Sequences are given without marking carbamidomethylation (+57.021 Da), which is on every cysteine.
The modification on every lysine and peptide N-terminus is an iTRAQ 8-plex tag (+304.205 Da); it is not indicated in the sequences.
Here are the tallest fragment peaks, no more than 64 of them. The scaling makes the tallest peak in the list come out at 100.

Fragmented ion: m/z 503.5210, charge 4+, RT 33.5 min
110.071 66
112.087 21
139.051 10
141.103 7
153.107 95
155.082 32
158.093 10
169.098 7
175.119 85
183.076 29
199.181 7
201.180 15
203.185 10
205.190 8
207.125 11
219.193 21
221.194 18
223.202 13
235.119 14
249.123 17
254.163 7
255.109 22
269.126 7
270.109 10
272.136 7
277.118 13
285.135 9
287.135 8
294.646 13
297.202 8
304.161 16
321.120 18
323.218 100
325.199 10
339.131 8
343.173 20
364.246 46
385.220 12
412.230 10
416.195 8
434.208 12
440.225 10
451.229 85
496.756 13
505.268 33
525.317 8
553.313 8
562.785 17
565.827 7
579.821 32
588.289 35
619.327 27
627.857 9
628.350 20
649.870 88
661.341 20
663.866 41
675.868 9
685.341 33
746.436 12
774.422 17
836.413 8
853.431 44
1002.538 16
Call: Q(-nh3)ASSLIDRPAPHFER
Conf.: leaning, 70%
Neutral mass: 2010.055 Da
Ion assignments: y1 at 175.119 | y2 at 304.161 | y3 at 451.229 | y4 at 588.289 | y4^2 at 294.646 | y5 at 685.341 | y5^2 at 343.173 | y7 at 853.431 | y8^2 at 505.268 | y9^2 at 562.785 | y10^2 at 619.327 | y11^2 at 675.868 | b4 at 661.341 | b5 at 774.422 | b7 at 1002.538 | b8^2 at 579.821 | b9^2 at 628.350 | b10^2 at 663.866 | y1-NH3 at 158.093 | y2-NH3 at 287.135 | y3-NH3 at 434.208 | y7-NH3 at 836.413 | y8-NH3^2 at 496.756 | a5 at 746.436 | int(PA-CO) at 141.103 | int(PA) at 169.098 | int(PH-CO) at 207.125 | int(PH) at 235.119 | int(FE-CO) at 249.123 | int(RP) at 254.163 | int(DR) at 272.136 | int(FE) at 277.118 | int(HF) at 285.135 | int(RPA) at 325.199 | int(IDR) at 385.220 | int(DRPA) at 440.225 | immonium H at 110.071 | immonium R-NH3 at 112.087

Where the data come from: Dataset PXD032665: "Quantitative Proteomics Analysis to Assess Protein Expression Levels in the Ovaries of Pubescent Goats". The origin of the sample is Capra hircus. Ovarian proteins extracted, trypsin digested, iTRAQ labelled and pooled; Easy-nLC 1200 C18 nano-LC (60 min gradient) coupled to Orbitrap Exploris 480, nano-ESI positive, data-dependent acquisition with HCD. Sample details: strain: Anhui white goat; material: ovary; itraq mix: prepubertal and pubertal ovaries. Enzyme: trypsin.